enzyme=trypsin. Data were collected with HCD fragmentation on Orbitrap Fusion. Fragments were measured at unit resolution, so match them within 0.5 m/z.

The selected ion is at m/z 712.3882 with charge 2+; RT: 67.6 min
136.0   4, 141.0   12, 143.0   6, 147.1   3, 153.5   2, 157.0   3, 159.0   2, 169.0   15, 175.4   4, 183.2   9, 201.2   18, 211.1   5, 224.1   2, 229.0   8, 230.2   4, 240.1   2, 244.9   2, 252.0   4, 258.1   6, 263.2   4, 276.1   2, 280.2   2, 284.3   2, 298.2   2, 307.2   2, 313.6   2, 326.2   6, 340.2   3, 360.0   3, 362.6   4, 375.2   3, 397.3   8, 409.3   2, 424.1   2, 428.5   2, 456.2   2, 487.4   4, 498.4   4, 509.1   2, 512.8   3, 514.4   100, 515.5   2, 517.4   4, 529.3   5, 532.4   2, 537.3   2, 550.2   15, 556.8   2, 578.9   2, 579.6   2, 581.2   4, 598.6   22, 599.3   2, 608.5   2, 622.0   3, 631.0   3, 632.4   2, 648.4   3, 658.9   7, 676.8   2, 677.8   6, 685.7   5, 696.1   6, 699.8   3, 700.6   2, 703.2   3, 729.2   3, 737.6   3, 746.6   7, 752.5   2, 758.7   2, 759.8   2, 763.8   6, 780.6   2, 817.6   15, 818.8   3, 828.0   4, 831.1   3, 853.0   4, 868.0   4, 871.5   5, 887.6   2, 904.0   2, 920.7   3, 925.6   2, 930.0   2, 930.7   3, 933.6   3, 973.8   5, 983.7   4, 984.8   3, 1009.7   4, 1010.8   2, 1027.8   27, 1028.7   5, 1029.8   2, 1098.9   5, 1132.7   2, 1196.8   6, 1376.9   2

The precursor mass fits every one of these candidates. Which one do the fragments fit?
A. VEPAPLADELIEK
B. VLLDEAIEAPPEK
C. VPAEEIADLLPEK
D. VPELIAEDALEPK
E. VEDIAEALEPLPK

A fits best. For the b and y ions, the match counts are 15 for A, 6 for B, 7 for C, 5 for D and 4 for E.

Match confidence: near certain, 99%
Fragment ions: {"y1": 147.1, "a2": 201.2, "b2-H2O": 211.1, "b2": 229.0, "a3": 298.2, "b3": 326.2, "b4": 397.3, "y9++": 514.4, "y10++": 550.2, "y11++": 598.6, "y6": 746.6, "y7": 817.6, "y8": 930.7, "y9-H2O": 1009.7, "y9": 1027.8, "y9 isotope": 1028.7}